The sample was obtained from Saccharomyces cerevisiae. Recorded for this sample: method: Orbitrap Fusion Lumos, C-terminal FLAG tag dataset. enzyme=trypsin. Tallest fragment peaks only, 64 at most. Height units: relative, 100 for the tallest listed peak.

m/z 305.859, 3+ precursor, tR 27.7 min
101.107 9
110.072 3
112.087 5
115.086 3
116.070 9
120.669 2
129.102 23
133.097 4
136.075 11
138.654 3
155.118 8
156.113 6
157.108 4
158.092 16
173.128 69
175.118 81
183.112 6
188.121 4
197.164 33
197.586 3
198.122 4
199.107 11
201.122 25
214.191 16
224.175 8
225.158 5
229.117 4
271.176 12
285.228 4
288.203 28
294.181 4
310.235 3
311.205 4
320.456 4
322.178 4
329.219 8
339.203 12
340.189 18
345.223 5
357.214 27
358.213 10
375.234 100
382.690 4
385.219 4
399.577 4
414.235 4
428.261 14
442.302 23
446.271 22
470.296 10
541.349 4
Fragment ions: 175.12 (y1 +R), 288.20 (y2 +I), 375.23 (y3 +S), 188.12 (y3++), 446.27 (y4 +A), 357.21 (b3 +KID), 470.30 (b4 +L), 157.11 (y1-H2O), 158.09 (y1-NH3), 428.26 (y4-H2O), 541.35 (y5-H2O), 224.18 (b2-H2O), 225.16 (b2-NH3), 339.20 (b3-H2O), 340.19 (b3-NH3), 101.11 (a1), 214.19 (a2), 329.22 (a3), 442.30 (a4), 173.13 (internal SI-CO), 183.11 (internal SI-H2O), 201.12 (internal SI), 229.12 (internal ID), 112.09 (immonium R-NH3)
Peptide call: KIDLASIR (prob. 99%)
Modified residues: none
Calculated mass: 914.5549 Da
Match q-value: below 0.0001
Protein match: ATP-dependent 6-phosphofructokinase subunit alpha (PFK1, P16861)
Position in protein: 793-800
Protein's organism: Saccharomyces cerevisiae
Observed mass: 914.555 Da